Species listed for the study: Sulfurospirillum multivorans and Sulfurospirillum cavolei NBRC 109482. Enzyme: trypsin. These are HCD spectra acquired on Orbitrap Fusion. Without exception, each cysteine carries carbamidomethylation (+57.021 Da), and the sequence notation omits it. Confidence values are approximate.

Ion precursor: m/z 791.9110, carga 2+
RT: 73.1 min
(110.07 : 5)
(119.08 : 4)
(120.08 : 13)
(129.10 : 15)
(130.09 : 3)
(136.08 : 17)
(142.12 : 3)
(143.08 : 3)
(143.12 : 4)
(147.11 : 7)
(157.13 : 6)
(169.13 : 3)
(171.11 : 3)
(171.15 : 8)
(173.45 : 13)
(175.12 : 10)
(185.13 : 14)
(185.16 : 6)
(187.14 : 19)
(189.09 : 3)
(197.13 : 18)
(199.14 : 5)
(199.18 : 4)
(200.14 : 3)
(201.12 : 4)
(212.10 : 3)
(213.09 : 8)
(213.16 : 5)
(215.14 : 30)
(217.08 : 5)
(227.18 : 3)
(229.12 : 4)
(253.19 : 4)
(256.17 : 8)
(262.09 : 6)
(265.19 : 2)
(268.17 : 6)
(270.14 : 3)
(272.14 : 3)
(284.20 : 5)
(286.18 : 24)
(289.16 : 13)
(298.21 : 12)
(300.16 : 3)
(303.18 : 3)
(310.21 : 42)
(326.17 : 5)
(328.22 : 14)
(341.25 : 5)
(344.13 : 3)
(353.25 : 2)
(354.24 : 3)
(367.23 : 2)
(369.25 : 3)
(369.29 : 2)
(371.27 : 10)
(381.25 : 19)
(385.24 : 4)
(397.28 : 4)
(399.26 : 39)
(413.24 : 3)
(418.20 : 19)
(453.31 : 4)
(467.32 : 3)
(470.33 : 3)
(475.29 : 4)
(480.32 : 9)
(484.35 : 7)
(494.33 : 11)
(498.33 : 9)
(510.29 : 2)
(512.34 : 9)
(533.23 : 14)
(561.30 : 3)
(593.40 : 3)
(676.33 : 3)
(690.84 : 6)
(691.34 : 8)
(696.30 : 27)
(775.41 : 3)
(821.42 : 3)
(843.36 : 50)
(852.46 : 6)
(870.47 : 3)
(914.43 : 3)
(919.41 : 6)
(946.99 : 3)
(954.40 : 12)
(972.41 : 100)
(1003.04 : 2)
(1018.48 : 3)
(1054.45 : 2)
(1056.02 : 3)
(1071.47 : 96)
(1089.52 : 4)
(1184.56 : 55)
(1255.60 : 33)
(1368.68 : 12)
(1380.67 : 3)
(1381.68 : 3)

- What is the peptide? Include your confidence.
  LTLALVEFYDENR
Reliability: secure, 99%

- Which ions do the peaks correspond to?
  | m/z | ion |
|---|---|
| 175.12 | y1 |
| 289.16 | y2 |
| 418.20 | y3 |
| 533.23 | y4 |
| 696.30 | y5 |
| 843.36 | y6 |
| 972.41 | y7 |
| 1071.47 | y8 |
| 1184.56 | y9 |
| 1255.60 | y10 |
| 1368.68 | y11 |
| 215.14 | b2 |
| 328.22 | b3 |
| 399.26 | b4 |
| 512.34 | b5 |
| 272.14 | y2-NH3 |
| 954.40 | y7-H2O |
| 1054.45 | y8-NH3 |
| 676.33 | y11-NH3++ |
| 197.13 | b2-H2O |
| 310.21 | b3-H2O |
| 381.25 | b4-H2O |
| 494.33 | b5-H2O |
| 593.40 | b6-H2O |
| 187.14 | a2 |
| 371.27 | a4 |
| 484.35 | a5 |
| 157.13 | internal-LA-CO |
| 185.13 | internal-LA |
| 185.16 | internal-LV-CO |
| 201.12 | internal-VE-CO |
| 213.16 | internal-LV |
| 229.12 | internal-VE |
| 268.17 | internal-TLA-H2O |
| 284.20 | internal-ALV |
| 286.18 | internal-TLA |
| 298.21 | internal-LAL |
| 397.28 | internal-LALV |
| 413.24 | internal-ALVE |
| 120.08 | Imm-F |
| 136.08 | Imm-Y |

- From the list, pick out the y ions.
  y1, y2, y3, y4, y5, y6, y7, y8, y9, y10 and y11.

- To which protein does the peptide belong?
  Adenylosuccinate synthetase (purA, A0AA86AP15, Sulfurospirillum multivorans), residues 153 to 165.